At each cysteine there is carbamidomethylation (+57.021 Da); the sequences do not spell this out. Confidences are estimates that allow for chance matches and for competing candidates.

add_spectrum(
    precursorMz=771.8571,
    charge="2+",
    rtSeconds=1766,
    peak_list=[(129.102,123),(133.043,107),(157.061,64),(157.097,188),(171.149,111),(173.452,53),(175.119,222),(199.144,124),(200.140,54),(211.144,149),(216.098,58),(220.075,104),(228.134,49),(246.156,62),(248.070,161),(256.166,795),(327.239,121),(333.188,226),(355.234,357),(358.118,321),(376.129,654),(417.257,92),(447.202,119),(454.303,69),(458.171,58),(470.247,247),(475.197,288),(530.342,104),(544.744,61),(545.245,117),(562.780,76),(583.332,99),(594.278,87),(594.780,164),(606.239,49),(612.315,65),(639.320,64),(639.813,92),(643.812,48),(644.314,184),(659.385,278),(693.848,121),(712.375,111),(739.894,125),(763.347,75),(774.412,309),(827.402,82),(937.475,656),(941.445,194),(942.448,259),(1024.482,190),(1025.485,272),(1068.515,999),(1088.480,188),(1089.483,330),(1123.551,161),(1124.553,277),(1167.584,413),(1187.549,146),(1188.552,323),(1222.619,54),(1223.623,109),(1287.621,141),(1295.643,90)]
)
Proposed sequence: CSQVMYDEINKR
Match probability: 99%
Matched intensity: 45%
Ions assigned: a(1) at 133.043; y(1) at 175.119; int. QV-28 at 200.140; int. SQ at 216.098; a(2) at 220.075; int. QV at 228.134; b(2) at 248.070; b(3)-18 at 358.118; b(3) at 376.129; y(3) at 417.257; a(4) at 447.202; b(4)-17 at 458.171; b(4) at 475.197; y(4) at 530.342; b(5) at 606.239; y(10)-18^2+ at 639.320; y(10)-17^2+ at 639.813; y(5) at 659.385; precursor-17^2+ at 763.347; y(6) at 774.412; y(7) at 937.475; y(8) at 1068.515; y(9) at 1167.584; y(10) at 1295.643
Looks chimeric with: GVVVVM(+15.99)NDEIHSAR/2 at m/z 771.39, with b(2) at 157.097; y(2) at 246.156; b(3) at 256.166; y(3) at 333.188; b(4) at 355.234; b(5) at 454.303; y(4) at 470.247; y(5) at 583.332; y(6) at 712.375; y(7) at 827.402; y(8) at 941.445; y(9) at 1088.480; y(10) at 1187.549

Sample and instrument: Species in the dataset: Sulfurospirillum multivorans and Sulfurospirillum cavolei NBRC 109482. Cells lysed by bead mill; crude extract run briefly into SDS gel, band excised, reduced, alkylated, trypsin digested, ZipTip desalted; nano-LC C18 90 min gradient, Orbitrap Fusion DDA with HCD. The digesting enzyme was trypsin. Peptides were fragmented with HCD and the spectra were recorded on Orbitrap Fusion.